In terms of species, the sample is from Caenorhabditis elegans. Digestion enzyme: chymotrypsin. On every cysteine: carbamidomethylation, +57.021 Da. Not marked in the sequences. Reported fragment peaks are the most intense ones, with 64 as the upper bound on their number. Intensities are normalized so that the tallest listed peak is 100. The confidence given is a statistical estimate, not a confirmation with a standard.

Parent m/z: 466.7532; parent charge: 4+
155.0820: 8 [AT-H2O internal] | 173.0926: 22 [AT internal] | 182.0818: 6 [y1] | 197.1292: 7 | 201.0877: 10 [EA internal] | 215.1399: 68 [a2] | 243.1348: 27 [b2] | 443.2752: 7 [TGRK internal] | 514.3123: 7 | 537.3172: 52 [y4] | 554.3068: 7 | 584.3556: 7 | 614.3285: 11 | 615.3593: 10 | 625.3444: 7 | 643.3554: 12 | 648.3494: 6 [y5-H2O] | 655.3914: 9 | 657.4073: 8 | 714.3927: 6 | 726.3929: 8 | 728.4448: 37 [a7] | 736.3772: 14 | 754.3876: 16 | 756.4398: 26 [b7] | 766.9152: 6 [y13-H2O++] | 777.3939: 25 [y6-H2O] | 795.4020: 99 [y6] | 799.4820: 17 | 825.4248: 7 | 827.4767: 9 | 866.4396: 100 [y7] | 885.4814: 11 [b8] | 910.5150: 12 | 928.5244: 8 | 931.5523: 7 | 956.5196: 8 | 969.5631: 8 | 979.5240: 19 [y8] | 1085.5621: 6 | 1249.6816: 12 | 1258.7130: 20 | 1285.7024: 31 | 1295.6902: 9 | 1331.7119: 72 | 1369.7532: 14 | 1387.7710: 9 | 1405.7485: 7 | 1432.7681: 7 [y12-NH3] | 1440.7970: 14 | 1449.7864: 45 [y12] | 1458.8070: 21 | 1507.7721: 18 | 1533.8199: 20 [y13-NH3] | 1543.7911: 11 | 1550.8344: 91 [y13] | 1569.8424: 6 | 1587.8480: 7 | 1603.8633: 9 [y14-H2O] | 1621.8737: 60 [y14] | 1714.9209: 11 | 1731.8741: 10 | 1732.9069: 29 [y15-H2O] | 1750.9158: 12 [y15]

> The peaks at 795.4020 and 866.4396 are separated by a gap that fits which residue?
The gap comes to 71.0376. The residue that fits is alanine (A), residue mass 71.0371.

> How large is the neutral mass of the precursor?
Neutral mass = 4 × (m/z − 1.00728) = 1862.984 Da.

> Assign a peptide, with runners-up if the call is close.
LEATGRKEIAEEARKY
Certainty: 99%

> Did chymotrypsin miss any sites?
Missed cleavage count: 1; located after L1.